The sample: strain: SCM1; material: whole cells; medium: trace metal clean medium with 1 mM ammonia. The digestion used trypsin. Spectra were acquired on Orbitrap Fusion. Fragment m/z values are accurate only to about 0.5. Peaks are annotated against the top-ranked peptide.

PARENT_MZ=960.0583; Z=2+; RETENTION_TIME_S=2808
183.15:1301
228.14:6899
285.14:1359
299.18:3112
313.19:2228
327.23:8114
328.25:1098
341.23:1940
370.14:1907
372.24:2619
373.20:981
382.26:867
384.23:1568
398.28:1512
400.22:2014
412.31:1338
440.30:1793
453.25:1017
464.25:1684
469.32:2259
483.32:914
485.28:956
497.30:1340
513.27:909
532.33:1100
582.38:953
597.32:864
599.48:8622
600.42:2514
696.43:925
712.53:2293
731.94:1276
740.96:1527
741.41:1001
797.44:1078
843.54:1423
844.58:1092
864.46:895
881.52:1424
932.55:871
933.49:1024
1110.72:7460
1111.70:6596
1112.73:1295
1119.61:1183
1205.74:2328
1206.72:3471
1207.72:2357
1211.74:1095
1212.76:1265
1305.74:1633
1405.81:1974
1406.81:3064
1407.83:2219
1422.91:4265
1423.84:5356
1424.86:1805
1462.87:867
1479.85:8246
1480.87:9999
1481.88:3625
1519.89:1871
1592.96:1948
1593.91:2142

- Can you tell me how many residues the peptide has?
  19 residues in total.

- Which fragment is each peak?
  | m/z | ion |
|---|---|
| 599.48 | y5 |
| 712.53 | y6 +I |
| 843.54 | y7 +M |
| 1110.72 | y10 +PGI |
| 1211.74 | y11 +T |
| 1422.91 | y13 +PN |
| 1479.85 | y14 +G |
| 1592.96 | y15 +I |
| 228.14 | b3 +GAV |
| 327.23 | b4 +V |
| 440.30 | b5 +I |
| 497.30 | b6 +G |
| 1207.72 | b13 |
| 485.28 | y4-NH3 |
| 582.38 | y5-NH3 |
| 1405.81 | y13-NH3 |
| 1462.87 | y14-NH3 |
| 299.18 | a4 |
| 412.31 | a5 |
| 469.32 | a6 |
| 600.42 | y5 M+1 |
| 1111.70 | y10 M+1 |
| 1593.91 | y15 M+1 |

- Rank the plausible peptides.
  GAVVIGPNTPGIMIPELIK (confidence 0.99)